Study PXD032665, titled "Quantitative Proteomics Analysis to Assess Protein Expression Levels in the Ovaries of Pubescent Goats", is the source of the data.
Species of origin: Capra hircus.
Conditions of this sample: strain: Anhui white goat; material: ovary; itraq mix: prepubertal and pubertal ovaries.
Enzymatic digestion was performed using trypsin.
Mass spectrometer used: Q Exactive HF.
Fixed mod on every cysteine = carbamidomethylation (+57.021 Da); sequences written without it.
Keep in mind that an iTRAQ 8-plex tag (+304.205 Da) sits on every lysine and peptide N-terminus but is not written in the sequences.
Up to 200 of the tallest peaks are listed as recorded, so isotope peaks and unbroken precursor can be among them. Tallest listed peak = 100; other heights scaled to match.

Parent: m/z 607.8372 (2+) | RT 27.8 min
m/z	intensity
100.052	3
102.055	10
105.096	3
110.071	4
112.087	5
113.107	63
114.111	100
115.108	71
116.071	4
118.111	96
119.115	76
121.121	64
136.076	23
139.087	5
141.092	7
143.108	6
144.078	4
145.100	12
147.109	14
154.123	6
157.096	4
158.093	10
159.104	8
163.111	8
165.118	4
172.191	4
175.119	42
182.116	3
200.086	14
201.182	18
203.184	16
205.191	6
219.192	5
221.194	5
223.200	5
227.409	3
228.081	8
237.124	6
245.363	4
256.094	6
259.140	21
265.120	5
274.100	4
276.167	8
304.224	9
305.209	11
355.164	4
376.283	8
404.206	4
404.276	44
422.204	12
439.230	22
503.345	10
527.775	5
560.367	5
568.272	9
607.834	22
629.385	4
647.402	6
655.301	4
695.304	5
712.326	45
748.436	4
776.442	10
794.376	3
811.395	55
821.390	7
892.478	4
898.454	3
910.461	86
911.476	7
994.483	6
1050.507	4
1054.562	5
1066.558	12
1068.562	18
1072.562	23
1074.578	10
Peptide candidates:
1. VVGSEYTR (0.99)
PTMs: only the fixed ones
Elemental formula: C46[13C]7H87N14[15N]O17
Theoretical neutral mass: 1213.6610 Da
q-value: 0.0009
Neutral mass: 1213.660 Da
Identified fragments:
102.055	Imm-E
112.087	Imm-R-NH3
113.107	tag reporter
114.111	tag reporter
115.108	tag reporter
118.111	tag reporter
119.115	tag reporter
121.121	tag reporter
136.076	Imm-Y
157.096	internal-VG
158.093	y(1)-NH3
175.119	y(1)
237.124	internal-YT-CO
259.140	y(2)-NH3
265.120	internal-YT
276.167	y(2)
376.283	a(1)
404.276	b(1)
422.204	y(3)-NH3
439.230	y(3)
503.345	b(2)
560.367	b(3)
568.272	y(4)
607.834	parent++
629.385	b(4)-H2O
647.402	b(4)
655.301	y(5)
695.304	y(6)-NH3
712.326	y(6)
776.442	b(5)
811.395	y(7)